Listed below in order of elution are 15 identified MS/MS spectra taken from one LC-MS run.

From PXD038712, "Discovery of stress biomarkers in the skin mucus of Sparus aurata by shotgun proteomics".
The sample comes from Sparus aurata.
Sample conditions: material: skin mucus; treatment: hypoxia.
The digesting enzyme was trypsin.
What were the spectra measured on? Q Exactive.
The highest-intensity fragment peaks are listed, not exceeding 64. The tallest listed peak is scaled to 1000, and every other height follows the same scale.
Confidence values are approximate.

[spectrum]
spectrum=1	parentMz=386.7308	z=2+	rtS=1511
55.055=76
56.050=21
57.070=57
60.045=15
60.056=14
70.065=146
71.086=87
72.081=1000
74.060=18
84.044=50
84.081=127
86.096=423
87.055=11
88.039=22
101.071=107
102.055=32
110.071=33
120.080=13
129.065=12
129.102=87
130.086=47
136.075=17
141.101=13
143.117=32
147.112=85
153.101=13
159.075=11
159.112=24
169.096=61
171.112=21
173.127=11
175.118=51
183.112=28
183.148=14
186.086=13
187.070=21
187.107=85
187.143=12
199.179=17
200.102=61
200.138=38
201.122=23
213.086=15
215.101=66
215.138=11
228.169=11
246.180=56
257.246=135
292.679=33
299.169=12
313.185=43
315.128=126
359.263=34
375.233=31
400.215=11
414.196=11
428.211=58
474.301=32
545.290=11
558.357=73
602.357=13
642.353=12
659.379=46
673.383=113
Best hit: VDAQIVK (highly likely)
Modified residues: none
Source protein: Cadherin-1 (CDH1, A0A0E3DBY0)
Assigned peaks: 72.08 V immonium, 84.04 Q-NH3 immonium, 84.08 K-NH3 immonium, 86.10 L/I immonium, 88.04 D immonium, 101.07 Q immonium, 129.10 y1-H2O, 130.09 y1-NH3, 147.11 y1, 159.08 int DA-CO, 187.07 int DA, 187.11 a2, 200.10 int AQ, 215.10 b2, 228.17 y2-H2O, 246.18 y2, 313.19 int AQI, 315.13 int DAQ, 359.26 y3, 414.20 b4, 428.21 int DAQI, 558.36 y5, 673.38 y6

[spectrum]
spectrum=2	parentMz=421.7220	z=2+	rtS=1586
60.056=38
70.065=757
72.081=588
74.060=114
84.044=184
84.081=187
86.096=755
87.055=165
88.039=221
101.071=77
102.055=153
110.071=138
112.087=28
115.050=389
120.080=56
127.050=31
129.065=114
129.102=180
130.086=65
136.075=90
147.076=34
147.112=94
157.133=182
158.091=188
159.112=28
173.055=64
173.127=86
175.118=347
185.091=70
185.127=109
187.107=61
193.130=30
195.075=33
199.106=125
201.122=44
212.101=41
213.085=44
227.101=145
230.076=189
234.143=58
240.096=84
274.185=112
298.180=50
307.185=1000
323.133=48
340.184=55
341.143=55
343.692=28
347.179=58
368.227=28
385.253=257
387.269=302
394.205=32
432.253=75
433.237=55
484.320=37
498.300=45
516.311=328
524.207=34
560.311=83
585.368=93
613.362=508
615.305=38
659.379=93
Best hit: GGDPELVR (almost certain)
Modified residues: none
Source protein: Serine--tRNA ligase, cytoplasmic (SARS1, A0A671UBC4)
Assigned peaks: 70.07 P immonium, 72.08 V immonium, 84.04 E-H2O immonium, 86.10 L/I immonium, 87.06 a2, 88.04 D immonium, 102.06 E immonium, 112.09 R-NH3 immonium, 115.05 b2, 158.09 y1-NH3, 173.06 int GD, 175.12 y1, 185.09 int DP-CO, 199.11 int PE-CO, 213.09 int DP, 227.10 int PE, 230.08 b3, 274.19 y2, 298.18 y5-H2O++, 307.19 y5++, 340.18 int PEL, 387.27 y3, 498.30 y4-H2O, 516.31 y4, 613.36 y5

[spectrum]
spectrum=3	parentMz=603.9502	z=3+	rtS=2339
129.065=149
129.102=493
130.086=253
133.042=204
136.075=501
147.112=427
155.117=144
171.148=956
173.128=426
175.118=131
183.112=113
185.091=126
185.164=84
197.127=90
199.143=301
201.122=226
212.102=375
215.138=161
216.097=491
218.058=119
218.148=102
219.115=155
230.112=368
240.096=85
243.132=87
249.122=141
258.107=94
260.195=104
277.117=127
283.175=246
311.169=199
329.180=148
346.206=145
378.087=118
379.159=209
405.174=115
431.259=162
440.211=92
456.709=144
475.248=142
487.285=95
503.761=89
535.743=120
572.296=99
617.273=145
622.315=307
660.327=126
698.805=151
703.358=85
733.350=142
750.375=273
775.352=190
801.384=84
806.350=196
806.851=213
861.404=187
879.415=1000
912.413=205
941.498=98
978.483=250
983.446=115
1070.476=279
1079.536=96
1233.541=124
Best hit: VVTNYYSAHDNDGNLK (almost certain)
Modified residues: none
Source protein: protein-glutamine gamma-glutamyltransferase (f13a1b, A0A671W3B8)
Assigned peaks: 129.10 y1-H2O, 130.09 y1-NH3, 136.08 Y immonium, 147.11 y1, 171.15 a2, 199.14 b2, 260.20 y2, 379.16 int TNY, 431.26 y4, 456.71 y8++, 535.74 y10++, 617.27 y11++, 660.33 y6, 698.81 y12++, 775.35 y7, 806.35 y14++, 806.85 y14++ 13C, 912.41 y8, 983.45 y9, 1070.48 y10, 1233.54 y11

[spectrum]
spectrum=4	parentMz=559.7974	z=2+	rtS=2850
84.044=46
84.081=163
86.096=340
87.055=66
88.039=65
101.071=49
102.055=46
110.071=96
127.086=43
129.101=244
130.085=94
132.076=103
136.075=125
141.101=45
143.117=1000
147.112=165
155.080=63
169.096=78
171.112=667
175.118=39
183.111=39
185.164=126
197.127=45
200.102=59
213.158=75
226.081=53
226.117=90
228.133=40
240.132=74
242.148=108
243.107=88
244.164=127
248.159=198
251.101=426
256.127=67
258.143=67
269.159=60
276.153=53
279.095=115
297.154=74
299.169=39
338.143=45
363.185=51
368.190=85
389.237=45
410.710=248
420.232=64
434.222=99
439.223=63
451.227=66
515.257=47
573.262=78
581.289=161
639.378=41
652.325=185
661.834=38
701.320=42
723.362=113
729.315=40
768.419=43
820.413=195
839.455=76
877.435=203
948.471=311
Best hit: GLAGESGNKGTK (highly likely)
Modified residues: none
Source protein: Collagen alpha-2(VI) chain (COL6A2, A0A671YLN8)
Assigned peaks: 84.04 E-H2O immonium, 84.08 K-NH3 immonium, 86.10 L/I immonium, 87.06 N immonium, 102.06 E immonium, 129.10 y1-H2O, 130.09 y1-NH3, 143.12 a2, 147.11 y1, 171.11 b2, 242.15 b3, 248.16 y2, 299.17 b4, 410.71 y8++, 439.22 y9++, 820.41 y8, 877.44 y9, 948.47 y10

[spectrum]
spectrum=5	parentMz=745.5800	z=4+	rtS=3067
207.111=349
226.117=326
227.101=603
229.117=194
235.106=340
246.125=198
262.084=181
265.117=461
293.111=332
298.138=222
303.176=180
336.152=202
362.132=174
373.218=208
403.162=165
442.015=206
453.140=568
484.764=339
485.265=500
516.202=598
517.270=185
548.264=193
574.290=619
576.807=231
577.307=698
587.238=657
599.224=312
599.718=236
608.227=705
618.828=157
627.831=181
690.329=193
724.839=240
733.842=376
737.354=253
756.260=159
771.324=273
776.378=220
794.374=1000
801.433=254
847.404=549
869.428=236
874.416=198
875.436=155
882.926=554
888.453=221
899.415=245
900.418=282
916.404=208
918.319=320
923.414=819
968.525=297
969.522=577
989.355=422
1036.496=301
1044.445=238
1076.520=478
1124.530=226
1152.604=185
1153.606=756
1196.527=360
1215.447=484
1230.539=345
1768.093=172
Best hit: RDEDAPSKPQPSASLGGAPEAADDHMDTN (highly likely)
Modified residues: none
Source protein: Ubiquitin carboxyl-terminal hydrolase 4 (usp4, A0A671VQB3)
Assigned peaks: 226.12 int GAP, 298.14 int APE, 516.20 b4, 587.24 b5, 599.22 y5-H2O, 599.72 y11-NH3++, 608.23 y11++, 690.33 b13++, 724.84 b14-H2O++, 733.84 b14++, 771.32 b7, 847.40 b17++, 874.42 b18-NH3++, 882.93 b18++, 899.42 b8, 900.42 b8 13C, 918.32 y8, 989.36 y9, 1124.53 b10, 1215.45 y11

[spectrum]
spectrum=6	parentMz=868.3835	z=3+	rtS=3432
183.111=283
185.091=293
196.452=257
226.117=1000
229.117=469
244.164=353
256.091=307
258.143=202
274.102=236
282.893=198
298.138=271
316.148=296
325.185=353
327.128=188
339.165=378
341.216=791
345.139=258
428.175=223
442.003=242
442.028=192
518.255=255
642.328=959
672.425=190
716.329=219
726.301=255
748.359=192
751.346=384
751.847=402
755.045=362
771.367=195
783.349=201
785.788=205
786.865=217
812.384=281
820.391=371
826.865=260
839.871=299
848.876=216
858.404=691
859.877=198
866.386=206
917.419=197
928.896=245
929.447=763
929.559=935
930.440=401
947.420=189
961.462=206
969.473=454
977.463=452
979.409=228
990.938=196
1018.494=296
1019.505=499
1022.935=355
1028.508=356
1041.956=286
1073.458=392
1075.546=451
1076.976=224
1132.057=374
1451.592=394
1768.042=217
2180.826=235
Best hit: IDSAATSTYEIGNSPDDRGQAC[+57.0215]M[+15.9949]K (highly likely)
Modified residues: carbamidomethylation on C22 and oxidation on M23
Source protein: Low molecular weight phosphotyrosine protein phosphatase (ACP1, A0A671XJT3)
Assigned peaks: 229.12 b2, 298.14 b3-H2O, 316.15 b3, 726.30 y13++, 866.39 y7, 917.42 y8-CH4SO, 928.90 y16++, 947.42 b18++, 979.41 y17++, 990.94 y18-CH4SO++, 1022.94 y18++, 1073.46 y19++, 1451.59 y13

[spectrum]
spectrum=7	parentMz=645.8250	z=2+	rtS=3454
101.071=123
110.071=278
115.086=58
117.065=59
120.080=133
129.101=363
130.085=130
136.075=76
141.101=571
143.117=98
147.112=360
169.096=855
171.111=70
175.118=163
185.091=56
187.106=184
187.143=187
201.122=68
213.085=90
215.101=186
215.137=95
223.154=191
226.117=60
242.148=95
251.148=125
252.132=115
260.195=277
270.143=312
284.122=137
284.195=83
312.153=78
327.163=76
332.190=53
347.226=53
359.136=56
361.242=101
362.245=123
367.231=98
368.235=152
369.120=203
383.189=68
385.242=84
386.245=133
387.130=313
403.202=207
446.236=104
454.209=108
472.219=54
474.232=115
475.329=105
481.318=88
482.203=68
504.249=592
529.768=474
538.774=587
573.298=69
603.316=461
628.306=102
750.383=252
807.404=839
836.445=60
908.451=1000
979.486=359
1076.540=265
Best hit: VDPATGFVTGGNR (almost certain)
Modified residues: none
Source protein: Glycogen debranching enzyme (AGL, A0A671UFB2)
Assigned peaks: 120.08 F immonium, 141.10 int PA-CO, 169.10 int PA, 175.12 y1, 185.09 int DP-CO, 187.11 a2, 201.12 int VT, 213.09 int DP, 215.10 b2, 252.13 int PAT-H2O, 270.14 int PAT, 284.12 int DPA, 312.15 b3, 327.16 int PATG, 383.19 b4, 403.20 y4, 474.23 int PATGF, 504.25 y5, 529.77 y11-H2O++, 538.77 y11++, 573.30 int PATGFV, 603.32 y6, 750.38 y7, 807.40 y8, 908.45 y9, 979.49 y10, 1076.54 y11

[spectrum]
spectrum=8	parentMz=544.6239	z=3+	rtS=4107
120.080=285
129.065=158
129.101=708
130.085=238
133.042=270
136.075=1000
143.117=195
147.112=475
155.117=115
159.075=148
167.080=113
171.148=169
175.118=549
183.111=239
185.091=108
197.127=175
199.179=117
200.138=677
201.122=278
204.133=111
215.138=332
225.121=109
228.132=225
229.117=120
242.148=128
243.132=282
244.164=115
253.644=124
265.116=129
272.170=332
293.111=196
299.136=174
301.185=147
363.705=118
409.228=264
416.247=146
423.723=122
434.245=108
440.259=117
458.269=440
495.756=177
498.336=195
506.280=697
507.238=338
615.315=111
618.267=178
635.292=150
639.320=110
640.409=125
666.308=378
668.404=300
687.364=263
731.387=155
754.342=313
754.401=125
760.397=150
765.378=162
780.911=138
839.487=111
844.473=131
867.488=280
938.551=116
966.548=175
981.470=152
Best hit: AGMQRPLLVC[+57.0215]PPHR (almost certain)
Modified residues: carbamidomethylation on C10
Source protein: Zgc:152830 (zgc:152830, A0A671U9K6)
Assigned peaks: 129.07 b2, 133.04 C(cam) immonium, 175.12 y1, 253.64 y4++, 409.23 y3, 434.25 b8++, 506.28 y4, 666.31 y5, 754.40 b7, 765.38 y6, 780.91 y13++, 839.49 a8, 867.49 b8, 938.55 a9, 966.55 b9

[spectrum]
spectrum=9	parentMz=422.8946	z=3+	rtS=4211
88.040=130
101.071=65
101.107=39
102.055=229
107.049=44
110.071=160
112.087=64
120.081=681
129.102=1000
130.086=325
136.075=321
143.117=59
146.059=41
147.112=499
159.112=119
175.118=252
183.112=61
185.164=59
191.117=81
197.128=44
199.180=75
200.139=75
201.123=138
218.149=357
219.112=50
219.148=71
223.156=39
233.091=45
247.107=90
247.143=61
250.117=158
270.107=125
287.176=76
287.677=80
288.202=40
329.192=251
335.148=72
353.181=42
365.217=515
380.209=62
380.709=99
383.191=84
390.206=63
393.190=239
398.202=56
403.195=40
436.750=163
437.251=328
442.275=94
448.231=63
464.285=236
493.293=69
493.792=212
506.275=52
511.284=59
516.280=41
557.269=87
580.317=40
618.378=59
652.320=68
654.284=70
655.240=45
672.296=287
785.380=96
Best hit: EYKPGDLVFAK (highly likely)
Modified residues: none
Source protein: Heparin binding growth factor (HDGF, A0A671VY78)
Assigned peaks: 88.04 D immonium, 101.11 K immonium, 102.06 a1, 120.08 F immonium, 129.10 y1-H2O, 130.09 y1-NH3, 136.08 Y immonium, 147.11 y1, 183.11 y3++, 191.12 int FA-CO, 200.14 y2-H2O, 201.12 y2-NH3, 218.15 y2, 219.11 int FA, 219.15 int VF-CO, 247.14 int VF, 270.11 int PGD, 365.22 y3, 383.19 int PGDL, 393.19 b7-H2O++, 398.20 int KPGD, 403.20 b3-H2O, 464.29 y4, 557.27 b5-H2O, 672.30 b6-H2O, 785.38 b7-H2O

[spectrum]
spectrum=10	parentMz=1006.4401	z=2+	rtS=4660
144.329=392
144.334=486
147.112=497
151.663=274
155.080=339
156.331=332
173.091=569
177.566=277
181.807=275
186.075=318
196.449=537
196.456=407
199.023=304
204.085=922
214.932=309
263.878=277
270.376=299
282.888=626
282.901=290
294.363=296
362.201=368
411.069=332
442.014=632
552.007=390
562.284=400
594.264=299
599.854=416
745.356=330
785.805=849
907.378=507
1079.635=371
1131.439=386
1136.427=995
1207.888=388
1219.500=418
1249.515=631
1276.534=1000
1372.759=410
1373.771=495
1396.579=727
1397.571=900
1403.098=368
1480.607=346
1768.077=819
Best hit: ATIDSQFLDDNDDAESQK (highly likely)
Modified residues: none
Source protein: Solute carrier family 38 member 4 (SLC38A4, A0A671VMG4)
Assigned peaks: 147.11 y1, 155.08 b2-H2O, 173.09 b2, 362.20 y3, 562.28 y5, 1136.43 y10, 1249.52 y11, 1396.58 y12, 1397.57 y12 13C

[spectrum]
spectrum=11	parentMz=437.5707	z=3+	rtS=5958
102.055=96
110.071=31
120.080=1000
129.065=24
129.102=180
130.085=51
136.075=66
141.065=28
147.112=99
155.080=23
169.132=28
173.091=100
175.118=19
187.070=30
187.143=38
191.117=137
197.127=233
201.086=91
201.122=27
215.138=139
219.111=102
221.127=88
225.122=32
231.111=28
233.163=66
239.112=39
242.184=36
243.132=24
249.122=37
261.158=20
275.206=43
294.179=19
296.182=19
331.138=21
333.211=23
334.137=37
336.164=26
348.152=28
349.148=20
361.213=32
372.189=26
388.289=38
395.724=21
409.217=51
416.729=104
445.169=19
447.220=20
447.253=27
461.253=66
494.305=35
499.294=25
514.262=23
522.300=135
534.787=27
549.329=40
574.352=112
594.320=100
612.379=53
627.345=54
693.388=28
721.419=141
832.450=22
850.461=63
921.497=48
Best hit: ELFAEFGELKK (almost certain)
Modified residues: none
Source protein: RRM domain-containing protein (LOC115591047, A0A671TNQ9)
Assigned peaks: 102.06 a1, 120.08 F immonium, 129.10 y1-H2O, 130.09 y1-NH3, 147.11 y1, 173.09 int AE-CO, 187.07 int GE, 191.12 int FA-CO, 201.09 int AE, 215.14 a2, 219.11 int FA, 225.12 b2-H2O, 233.16 int LF-CO, 242.18 int LK, 243.13 b2, 261.16 int LF, 275.21 y2, 334.14 int EFG, 348.15 int FAE, 361.21 y6++, 372.19 b3-H2O, 388.29 y3, 416.73 y7-H2O++, 447.22 int FGEL, 461.25 y8++, 534.79 y9++, 574.35 y5, 721.42 y6, 832.45 y7-H2O, 850.46 y7, 921.50 y8

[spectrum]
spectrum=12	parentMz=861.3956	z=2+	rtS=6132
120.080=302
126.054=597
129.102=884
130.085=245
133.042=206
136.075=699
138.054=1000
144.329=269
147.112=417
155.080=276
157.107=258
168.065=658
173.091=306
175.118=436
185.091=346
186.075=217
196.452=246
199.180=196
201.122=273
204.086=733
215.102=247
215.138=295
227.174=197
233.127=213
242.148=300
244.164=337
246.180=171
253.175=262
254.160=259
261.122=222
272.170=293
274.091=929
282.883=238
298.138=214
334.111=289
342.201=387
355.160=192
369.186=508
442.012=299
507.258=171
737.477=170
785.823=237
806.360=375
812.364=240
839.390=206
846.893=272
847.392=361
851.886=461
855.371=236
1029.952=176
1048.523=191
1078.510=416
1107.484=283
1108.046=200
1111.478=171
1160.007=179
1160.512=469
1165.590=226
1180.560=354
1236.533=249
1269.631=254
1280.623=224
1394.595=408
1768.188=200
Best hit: VDISAEEEDELMDVK (highly likely)
Modified residues: none
Source protein: peptidylprolyl isomerase (FKBP8, A0A671WQ50)
Assigned peaks: 129.10 y1-H2O, 130.09 y1-NH3, 147.11 y1, 215.10 b2, 246.18 y2, 855.37 b8-H2O, 1107.48 y9, 1236.53 y10, 1394.60 y12

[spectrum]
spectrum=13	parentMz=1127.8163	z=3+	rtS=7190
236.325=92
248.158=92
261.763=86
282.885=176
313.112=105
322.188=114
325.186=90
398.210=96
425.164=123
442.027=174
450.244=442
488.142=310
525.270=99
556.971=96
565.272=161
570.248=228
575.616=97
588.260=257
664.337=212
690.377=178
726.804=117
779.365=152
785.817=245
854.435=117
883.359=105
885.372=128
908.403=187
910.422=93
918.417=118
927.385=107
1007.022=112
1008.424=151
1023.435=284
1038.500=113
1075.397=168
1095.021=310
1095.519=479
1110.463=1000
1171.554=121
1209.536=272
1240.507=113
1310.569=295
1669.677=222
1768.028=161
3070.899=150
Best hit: QTETQPC[+57.0215]DDPVQAELDDETVSDEDVDAGFR (highly likely)
Modified residues: carbamidomethylation on C7
Assigned peaks: 322.19 y2, 325.19 int PVQ, 450.24 y4, 488.14 int PC[+57.0215]DD, 565.27 y5, 570.25 b5-H2O, 588.26 b5, 664.34 y6, 779.37 y7, 908.40 y8, 1008.42 y27+++, 1023.44 y9, 1075.40 b9, 1110.46 y10, 1209.54 y11, 1310.57 y12, 1669.68 y15

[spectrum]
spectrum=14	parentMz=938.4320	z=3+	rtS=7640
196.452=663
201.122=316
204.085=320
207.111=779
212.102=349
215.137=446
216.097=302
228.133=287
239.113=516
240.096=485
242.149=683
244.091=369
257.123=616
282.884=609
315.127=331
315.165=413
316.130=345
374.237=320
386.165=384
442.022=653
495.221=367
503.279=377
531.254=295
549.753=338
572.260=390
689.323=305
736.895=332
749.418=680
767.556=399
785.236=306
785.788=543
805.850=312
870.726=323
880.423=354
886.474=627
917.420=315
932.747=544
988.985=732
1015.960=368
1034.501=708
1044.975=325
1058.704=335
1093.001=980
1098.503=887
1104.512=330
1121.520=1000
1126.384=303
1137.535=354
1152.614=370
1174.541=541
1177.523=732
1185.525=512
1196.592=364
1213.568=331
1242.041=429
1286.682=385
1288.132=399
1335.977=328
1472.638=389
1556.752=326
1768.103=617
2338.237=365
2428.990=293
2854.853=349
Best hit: SVQQEGPGGSEGQEEEDAIHFVENIK (highly likely)
Modified residues: none
Source protein: Nucleoporin NUP42 (si:dkey-24l11.2, A0A671XMA9)
Assigned peaks: 212.10 int GPG, 315.13 int QEG, 315.17 b3, 374.24 y3, 386.17 int QQE, 503.28 y4, 572.26 b5, 749.42 y6, 886.47 y7, 932.75 precursor-NH3+++, 1015.96 y18++, 1093.00 y20++, 1121.52 y21++, 1177.52 y22-NH3++

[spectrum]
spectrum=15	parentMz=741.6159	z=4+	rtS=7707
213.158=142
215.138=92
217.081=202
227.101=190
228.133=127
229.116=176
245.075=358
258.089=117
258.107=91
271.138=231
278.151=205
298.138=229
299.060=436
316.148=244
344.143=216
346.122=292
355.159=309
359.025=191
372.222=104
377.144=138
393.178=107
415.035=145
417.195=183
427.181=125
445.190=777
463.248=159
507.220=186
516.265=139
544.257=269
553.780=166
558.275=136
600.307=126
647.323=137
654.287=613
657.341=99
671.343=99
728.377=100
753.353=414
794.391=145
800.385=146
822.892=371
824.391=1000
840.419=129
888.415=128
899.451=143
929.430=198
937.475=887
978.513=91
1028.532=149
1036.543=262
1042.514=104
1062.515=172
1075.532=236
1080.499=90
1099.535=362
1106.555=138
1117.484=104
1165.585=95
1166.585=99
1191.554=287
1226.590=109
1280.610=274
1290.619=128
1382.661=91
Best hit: LVGSLYQEANIMPEQVEYVEAHGTGTK (highly likely)
Modified residues: none
Source protein: Fatty acid synthase (FASN, A0A671VFH0)
Assigned peaks: 213.16 b2, 463.25 y5, 600.31 y6, 671.34 y7, 800.39 y8, 822.89 y15++, 888.42 y16++, 899.45 y9, 1062.52 y10, 1075.53 b10, 1191.55 y11, 1290.62 y12